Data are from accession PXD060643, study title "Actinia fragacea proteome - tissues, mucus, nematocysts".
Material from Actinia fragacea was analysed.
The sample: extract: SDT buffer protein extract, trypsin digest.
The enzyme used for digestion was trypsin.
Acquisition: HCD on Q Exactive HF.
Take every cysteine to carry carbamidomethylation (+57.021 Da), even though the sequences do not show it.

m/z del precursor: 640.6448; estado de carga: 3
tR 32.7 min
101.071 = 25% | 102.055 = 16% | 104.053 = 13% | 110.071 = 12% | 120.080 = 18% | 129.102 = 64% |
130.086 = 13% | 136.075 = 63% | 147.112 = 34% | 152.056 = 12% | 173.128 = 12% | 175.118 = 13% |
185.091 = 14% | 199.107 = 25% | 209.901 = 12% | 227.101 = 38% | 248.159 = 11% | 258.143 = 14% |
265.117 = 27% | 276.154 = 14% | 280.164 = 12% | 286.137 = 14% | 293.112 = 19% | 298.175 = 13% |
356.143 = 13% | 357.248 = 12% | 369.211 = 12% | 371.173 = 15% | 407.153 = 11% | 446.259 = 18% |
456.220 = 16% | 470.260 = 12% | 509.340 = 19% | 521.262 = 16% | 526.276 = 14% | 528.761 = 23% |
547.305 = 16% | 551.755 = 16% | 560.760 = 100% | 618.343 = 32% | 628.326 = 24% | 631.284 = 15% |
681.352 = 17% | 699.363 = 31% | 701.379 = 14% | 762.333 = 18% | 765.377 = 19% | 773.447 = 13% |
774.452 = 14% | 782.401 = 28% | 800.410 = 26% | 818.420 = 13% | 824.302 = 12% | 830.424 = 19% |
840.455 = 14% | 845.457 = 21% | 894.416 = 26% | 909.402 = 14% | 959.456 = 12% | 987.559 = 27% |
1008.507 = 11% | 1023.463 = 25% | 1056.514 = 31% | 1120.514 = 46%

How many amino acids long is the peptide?
18 residues in total.

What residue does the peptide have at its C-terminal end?
It is lysine (K).

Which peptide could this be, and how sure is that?
1. DSKPSIATPEEM[Oxidation]ATGLEK (prob. 99%)

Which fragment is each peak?
147.112: y(1) | 276.154: y(2) | 446.259: y(4) | 547.305: y(5) | 618.343: y(6) | 765.377: y(7) | 894.416: y(8) | 1023.463: y(9) | 1120.514: y(10) | 560.760: y(10)^2 | 628.326: b(6) | 699.363: b(7) | 800.410: b(8) | 129.102: y(1)-18 | 130.086: y(1)-17 | 258.143: y(2)-18 | 701.379: y(7)-64 | 830.424: y(8)-64 | 1056.514: y(10)-64 | 528.761: y(10)-64^2 | 551.755: y(10)-18^2 | 681.352: b(7)-18 | 782.401: b(8)-18 | 280.164: int PSI-18 | 298.175: int PSI | 356.143: int PEE | 369.211: int PSIA | 470.260: int PSIAT | 102.055: imm. E | 104.053: imm. M